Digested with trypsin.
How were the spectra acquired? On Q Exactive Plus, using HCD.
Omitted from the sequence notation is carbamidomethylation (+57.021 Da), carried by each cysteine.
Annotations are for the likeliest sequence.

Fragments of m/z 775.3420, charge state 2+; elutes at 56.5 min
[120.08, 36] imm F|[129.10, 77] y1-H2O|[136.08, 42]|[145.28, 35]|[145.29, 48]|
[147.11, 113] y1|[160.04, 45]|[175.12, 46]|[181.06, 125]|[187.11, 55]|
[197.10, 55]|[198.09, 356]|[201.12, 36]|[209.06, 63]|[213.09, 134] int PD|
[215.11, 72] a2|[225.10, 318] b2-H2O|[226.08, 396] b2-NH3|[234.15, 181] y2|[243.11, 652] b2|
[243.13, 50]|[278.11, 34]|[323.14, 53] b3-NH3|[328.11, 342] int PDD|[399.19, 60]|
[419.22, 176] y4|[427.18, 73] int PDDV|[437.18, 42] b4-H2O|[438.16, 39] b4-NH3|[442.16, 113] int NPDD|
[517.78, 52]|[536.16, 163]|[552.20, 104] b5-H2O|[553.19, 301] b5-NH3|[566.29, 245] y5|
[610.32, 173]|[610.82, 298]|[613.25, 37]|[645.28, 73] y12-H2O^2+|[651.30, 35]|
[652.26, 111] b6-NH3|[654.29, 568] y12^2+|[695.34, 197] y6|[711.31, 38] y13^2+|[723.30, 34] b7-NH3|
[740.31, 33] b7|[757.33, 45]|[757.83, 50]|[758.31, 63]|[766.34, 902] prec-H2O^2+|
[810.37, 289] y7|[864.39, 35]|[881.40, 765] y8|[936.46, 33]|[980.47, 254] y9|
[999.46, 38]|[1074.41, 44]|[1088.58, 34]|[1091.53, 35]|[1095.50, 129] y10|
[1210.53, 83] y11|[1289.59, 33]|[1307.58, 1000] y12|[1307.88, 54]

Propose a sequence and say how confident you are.
QNPDDVADEFGQSK [0.99]

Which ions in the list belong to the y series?
y1, y2, y4, y5, y6, y7, y8, y9, y10, y11, y12 and y13.

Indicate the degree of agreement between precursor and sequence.
Calc. m/z 775.3419, error +0.1 ppm.

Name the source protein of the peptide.
Eukaryotic translation initiation factor 3 subunit L (WBGene00110868, A0A2A6B7F0, Pristionchus pacificus), residues 226 to 239.